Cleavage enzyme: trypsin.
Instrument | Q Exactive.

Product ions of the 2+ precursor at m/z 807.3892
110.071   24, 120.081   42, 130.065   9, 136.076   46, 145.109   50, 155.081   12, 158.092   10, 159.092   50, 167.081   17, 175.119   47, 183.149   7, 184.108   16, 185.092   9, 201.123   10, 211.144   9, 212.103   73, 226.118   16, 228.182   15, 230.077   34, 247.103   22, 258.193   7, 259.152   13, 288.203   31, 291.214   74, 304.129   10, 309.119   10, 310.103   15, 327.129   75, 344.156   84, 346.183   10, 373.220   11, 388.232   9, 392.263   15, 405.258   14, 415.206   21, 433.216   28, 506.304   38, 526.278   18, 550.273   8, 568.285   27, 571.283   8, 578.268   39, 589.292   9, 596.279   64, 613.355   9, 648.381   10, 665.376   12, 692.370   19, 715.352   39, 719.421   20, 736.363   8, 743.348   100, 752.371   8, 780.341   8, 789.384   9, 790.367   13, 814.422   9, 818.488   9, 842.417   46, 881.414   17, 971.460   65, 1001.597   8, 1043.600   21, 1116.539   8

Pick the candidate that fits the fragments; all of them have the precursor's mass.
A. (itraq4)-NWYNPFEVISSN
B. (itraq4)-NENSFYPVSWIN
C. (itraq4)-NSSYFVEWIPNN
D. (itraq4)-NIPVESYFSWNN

C fits best.

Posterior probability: 99%
Peak assignments:
ion	m/z
y2	247.103
y3	344.156
b1	259.152
b2	346.183
b3	433.216
b4	596.279
b5	743.348
b6	842.417
b7	971.460
y2-NH3	230.077
y3-NH3	327.129
b3-H2O	415.206
b4-H2O	578.268
a4	568.285
a5	715.352
a6	814.422
IP-CO internal	183.149
PN-CO internal	184.108
IP internal	211.144
PN internal	212.103
imm. F	120.081
imm. Y	136.076
imm. W	159.092
cleaved tag	145.109